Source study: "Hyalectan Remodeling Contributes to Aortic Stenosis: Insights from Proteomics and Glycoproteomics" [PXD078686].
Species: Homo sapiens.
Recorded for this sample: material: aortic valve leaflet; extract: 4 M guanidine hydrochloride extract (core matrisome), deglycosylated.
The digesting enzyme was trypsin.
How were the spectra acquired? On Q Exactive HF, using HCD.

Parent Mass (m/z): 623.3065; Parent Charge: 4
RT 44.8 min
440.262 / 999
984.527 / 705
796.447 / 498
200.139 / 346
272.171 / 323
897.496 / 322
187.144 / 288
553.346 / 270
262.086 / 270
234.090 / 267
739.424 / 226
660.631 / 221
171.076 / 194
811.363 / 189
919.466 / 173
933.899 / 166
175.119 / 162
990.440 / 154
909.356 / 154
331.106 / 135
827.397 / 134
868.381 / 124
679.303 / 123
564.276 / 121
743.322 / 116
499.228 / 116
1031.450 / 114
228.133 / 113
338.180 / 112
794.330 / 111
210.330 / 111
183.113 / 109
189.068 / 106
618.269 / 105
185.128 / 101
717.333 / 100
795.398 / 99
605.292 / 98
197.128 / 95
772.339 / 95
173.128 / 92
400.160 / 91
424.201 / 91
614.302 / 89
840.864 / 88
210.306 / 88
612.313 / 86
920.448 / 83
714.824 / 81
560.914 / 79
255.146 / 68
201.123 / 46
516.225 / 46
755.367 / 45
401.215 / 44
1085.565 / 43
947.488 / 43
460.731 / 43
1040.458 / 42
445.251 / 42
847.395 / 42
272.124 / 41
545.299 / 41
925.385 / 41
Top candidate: NLIAVLGEHDLSEHDGDEQSRR
Reliability: 0.90
Not ruled out: none
Backbone bonds with an ion: 10 of 21 | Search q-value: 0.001 | Order not fixed by the main ion series: N1-L2, A4-V5, G7-E8, L11-D15, G16-D17, E18-R21
Ion assignments: 200.139: a2, 660.631: y17³⁺, 933.899: y16²⁺, 175.119: y1, 990.440: y17²⁺, 1031.450: y18-NH3²⁺, 228.133: b2, 338.180: y5²⁺, 717.333: y19³⁺, 772.339: y13²⁺, 424.201: y7²⁺, 840.864: y14²⁺, 714.824: y12²⁺, 560.914: y14³⁺, 847.395: y7, 925.385: y16-NH3²⁺